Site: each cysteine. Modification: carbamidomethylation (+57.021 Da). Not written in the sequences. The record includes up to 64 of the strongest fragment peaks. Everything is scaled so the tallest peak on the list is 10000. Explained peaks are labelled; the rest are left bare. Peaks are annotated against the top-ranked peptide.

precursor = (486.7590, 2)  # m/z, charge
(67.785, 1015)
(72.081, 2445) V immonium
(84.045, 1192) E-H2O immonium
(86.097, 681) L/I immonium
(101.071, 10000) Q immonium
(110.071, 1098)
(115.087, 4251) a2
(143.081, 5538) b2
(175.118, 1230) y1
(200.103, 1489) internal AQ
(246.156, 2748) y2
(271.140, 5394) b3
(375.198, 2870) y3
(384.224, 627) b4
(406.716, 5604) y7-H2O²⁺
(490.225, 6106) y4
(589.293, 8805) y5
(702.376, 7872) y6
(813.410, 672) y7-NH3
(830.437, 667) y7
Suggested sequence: AAQLVDEAR
Chance of being right: 99%
PTMs: none; Calculated monoisotopic mass: 971.5036 Da; Share of listed intensity explained: 97%; Bond coverage: 7 of 8; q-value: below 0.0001; Source protein: ATP synthase subunit b (atpF, Q88BX0); Residues: 83-91; Organism: Pseudomonas putida; Measured neutral mass: 971.503 Da

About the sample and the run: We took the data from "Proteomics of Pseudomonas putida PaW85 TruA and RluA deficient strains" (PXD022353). This one is from Pseudomonas putida KT2440. Conditions of this sample: strain: PaW85 (KT2440 isogenic); material: whole cells; genotype: truA deletion; medium: M9 glucose + casamino acids; time: mid-log phase. Enzymatic digestion was performed using trypsin. The instrument used was LTQ Orbitrap XL.